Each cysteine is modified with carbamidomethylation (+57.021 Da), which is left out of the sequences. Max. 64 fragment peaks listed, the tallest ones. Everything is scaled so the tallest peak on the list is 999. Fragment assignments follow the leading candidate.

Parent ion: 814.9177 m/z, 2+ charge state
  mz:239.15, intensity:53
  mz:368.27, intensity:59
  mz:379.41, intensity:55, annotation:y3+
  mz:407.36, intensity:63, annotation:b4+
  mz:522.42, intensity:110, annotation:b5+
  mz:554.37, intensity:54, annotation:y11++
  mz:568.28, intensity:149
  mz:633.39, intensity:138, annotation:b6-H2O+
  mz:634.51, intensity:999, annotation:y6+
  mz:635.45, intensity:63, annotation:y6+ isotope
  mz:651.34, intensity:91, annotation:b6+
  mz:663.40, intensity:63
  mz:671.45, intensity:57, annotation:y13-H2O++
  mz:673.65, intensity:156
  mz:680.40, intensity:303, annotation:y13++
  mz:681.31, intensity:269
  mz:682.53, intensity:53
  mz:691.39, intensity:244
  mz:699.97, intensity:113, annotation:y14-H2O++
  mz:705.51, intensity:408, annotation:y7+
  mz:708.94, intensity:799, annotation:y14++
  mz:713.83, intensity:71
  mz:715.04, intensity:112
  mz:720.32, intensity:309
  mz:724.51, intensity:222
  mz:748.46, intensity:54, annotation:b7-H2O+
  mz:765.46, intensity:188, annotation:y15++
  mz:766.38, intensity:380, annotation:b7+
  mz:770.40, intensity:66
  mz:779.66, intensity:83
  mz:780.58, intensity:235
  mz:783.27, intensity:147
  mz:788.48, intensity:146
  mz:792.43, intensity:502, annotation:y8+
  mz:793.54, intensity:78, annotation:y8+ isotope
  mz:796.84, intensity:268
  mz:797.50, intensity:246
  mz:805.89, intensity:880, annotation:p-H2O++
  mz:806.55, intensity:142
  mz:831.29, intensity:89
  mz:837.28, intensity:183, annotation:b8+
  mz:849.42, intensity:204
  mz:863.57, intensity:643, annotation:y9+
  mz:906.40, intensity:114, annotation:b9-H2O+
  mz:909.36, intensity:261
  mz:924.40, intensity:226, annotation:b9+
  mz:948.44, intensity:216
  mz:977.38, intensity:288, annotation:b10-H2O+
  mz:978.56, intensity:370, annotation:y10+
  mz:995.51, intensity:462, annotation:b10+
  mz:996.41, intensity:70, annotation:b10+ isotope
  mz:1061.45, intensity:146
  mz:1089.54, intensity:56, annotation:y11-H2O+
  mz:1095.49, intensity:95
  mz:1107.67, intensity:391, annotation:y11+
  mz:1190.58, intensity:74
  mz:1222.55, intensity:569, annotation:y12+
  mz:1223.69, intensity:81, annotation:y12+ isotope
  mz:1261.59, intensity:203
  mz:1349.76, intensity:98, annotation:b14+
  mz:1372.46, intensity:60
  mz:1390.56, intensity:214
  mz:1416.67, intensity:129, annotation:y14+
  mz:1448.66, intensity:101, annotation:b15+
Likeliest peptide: VIGHDEDASAPTGVVR(+6) (almost certain, 99%)
PTMs: a heavy SILAC label on R16; Explained intensity: 66%; Precursor neutral mass: 1627.821 Da

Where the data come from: Sample source (organism): Mus musculus. The sample: strain: TtT/GF; material: cultured cells; silac mix: vehicle (light) and TGFβ (heavy); fraction: fraction 4. Digestion enzyme: trypsin. Instrument: LTQ Orbitrap. The fragment scans are low resolution (about ±0.5 m/z).